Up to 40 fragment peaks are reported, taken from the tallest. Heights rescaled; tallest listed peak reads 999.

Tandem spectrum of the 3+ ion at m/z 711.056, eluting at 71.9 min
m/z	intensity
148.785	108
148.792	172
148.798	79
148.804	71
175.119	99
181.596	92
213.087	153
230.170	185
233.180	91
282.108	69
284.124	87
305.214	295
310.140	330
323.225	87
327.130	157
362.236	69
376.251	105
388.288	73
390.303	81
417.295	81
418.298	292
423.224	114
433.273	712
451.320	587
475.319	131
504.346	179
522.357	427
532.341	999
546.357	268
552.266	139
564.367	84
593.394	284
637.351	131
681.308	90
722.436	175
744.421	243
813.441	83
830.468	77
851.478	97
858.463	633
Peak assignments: 213.087 int. PD, 305.214 intact tag, 310.140 int. PPD, 327.130 int. PDN, 423.224 int. PPDL, 433.273 b1, 451.320 y1, 504.346 a2, 522.357 y2, 532.341 b2, 552.266 int. PPDLE, 593.394 y3, 637.351 y9++, 681.308 int. PPDLEE, 722.436 y4, 744.421 b4, 830.468 a5, 851.478 y5, 858.463 b5
Best candidate: (+304.21)-QVPDNPPDLEEAAK(+304.21) - 0.99
Molecular formula: C81[13C]14H153N19[15N]4O31
Calculated mass: 2130.1454 Da
Explained intensity: 71%
Bonds covered: 9 of 13
Precursor neutral mass: 2130.146 Da

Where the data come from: Species of origin: Mus musculus. Sample conditions: material: liver; mixed channels: liver from 8 mouse strains (129S1/SvImJ, A/J, C57BL/6J, CAST/EiJ, NOD/ShiLtJ, NZO/HlLtJ, PWK/PhJ, WSB/EiJ). Protease for the digest: trypsin. The measurements used Orbitrap Eclipse as the mass spectrometer and HCD for fragmentation.